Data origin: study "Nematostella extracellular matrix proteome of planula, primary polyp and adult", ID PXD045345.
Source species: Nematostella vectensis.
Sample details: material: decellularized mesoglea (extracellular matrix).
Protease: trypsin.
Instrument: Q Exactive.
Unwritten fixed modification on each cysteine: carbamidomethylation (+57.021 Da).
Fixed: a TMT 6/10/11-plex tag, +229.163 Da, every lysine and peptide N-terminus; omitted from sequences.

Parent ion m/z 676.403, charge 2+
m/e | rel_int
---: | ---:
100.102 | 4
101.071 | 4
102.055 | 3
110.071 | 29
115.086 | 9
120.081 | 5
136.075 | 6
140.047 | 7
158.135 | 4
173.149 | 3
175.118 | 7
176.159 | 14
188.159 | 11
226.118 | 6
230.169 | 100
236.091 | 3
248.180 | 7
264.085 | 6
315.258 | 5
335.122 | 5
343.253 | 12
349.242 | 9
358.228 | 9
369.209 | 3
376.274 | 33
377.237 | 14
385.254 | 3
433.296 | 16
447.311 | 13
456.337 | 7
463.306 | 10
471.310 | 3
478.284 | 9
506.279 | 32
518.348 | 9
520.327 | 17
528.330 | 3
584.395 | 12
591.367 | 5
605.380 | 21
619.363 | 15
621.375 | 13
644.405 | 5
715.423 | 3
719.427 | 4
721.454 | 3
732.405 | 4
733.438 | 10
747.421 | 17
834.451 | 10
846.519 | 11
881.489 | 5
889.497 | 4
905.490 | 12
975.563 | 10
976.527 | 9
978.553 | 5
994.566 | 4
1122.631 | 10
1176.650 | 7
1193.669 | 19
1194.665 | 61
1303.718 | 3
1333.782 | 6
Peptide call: FELQSAAK [99%]
Mods: only the fixed ones
Elemental formula: C56[13C]8H104N12[15N]2O17
Share of listed intensity explained: 49%
Protein's organism: Nematostella vectensis
Precursor neutral mass: 1350.791 Da
Order not shown by the fragments: none
Fragment annotation:
mz,ion
101.07,imm Q
102.06,imm E
120.08,imm F
230.17,whole tag
349.24,a1
376.27,y1
377.24,b1
447.31,y2
478.28,a2
506.28,b2
518.35,y3
591.37,a3
605.38,y4
619.36,b3
715.42,y5-H2O
719.43,a4
733.44,y5
747.42,b4
834.45,b5
846.52,y6
905.49,b6
975.56,y7
976.53,b7